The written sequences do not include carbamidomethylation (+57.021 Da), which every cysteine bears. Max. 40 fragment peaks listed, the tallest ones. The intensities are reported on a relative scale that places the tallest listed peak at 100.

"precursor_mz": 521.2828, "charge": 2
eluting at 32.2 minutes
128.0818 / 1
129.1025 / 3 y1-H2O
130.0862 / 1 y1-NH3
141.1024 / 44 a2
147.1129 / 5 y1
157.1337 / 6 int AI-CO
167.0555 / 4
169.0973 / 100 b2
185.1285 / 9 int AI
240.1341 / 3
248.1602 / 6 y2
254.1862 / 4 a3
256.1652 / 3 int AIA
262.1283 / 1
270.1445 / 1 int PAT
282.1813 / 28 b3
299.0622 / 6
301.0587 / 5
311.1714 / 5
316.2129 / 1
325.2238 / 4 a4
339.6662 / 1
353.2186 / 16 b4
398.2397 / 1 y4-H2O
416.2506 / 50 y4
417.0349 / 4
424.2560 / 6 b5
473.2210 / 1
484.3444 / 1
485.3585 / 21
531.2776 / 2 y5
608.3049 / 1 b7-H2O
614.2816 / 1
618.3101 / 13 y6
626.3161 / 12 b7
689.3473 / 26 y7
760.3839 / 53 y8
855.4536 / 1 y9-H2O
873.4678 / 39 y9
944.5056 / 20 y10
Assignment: PAIAASDPATK [99%]
Modified residues: none
Calculated monoisotopic mass: 1040.5502 Da
Mass error: +0.8 ppm
Share of listed intensity explained: 89%
Taxon: Homo sapiens
Order not fixed by the main ion series: P8-A9

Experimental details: Species: Homo sapiens. Recorded for this sample: material: cells; strain: 143B.TK- and its rho0 derivative (mixed); method: SILAC labelling, Q Exactive; silac mix: rho0 cells versus parental 143B.TK- cells. Frag. method: HCD.